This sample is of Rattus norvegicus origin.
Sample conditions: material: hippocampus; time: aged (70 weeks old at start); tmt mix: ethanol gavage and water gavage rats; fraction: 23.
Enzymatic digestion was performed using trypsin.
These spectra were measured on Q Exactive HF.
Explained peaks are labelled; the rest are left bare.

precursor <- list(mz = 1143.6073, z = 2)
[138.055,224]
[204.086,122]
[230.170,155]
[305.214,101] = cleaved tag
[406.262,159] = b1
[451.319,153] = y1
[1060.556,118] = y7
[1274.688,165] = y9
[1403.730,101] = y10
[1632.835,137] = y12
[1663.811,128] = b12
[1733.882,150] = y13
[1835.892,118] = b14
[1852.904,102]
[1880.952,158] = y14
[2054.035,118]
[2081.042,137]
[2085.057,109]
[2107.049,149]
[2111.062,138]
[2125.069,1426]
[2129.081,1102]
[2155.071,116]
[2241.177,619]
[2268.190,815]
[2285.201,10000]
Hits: {"(+304.21)-TFTTQETITNAETAK(+304.21) with a sodium ion in place of a proton (+21.982 Da); the site is not settled": "40%", "another sequence or form": "60%"}
Observed mass: 2285.200 Da